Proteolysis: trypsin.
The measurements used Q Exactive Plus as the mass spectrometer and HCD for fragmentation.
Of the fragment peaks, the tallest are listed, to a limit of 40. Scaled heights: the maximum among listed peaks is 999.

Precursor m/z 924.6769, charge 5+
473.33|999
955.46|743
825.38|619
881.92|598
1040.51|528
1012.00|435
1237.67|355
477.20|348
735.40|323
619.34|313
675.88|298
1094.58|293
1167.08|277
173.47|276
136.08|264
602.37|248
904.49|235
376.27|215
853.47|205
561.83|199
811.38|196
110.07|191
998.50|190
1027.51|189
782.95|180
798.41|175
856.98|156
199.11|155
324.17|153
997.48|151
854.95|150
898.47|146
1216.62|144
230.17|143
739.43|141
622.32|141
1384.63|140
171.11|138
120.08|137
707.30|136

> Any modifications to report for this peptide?
Yes, list a TMT 6/10/11-plex tag on the N-terminus, deamidation on N30 and a TMT 6/10/11-plex tag on K38.

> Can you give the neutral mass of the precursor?
4618.348 Da, calculated as (m/z − 1.00728) × 5.

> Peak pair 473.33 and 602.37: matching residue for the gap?
A difference of 129.04 is observed; it matches glutamate (E), residue mass 129.04.

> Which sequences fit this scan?
(tmt)-FMNLYEAGGGDQHLFIGPVGVPTYDFTLIN(deam)GVINHEPK(tmt) (strong)

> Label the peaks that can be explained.
- y1, 376.27
- y2, 473.33
- y3, 602.37
- y4, 739.43
- y5, 853.47
- y8 2+, 561.83
- y9, 1237.67
- y9 2+, 619.34
- y10 2+, 675.88
- y12 2+, 782.95
- y17 2+, 1094.58
- b3, 622.32
- b4, 735.40
- b5, 898.47
- b6, 1027.51
- b11, 1384.63
- b13 2+, 825.38
- b14 2+, 881.92
- b15 2+, 955.46
- b16 2+, 1012.00
- b17 2+, 1040.51
- b20 2+, 1167.08
- b21 2+, 1216.62
- int. IG, 171.11
- int. PT, 199.11
- int. PTYD, 477.20
- Imm-H, 110.07
- Imm-F, 120.08
- Imm-Y, 136.08
- tag ion, 230.17

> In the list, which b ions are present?
b3, b4, b5, b6, b11, b13, b14, b15, b16, b17, b20 and b21.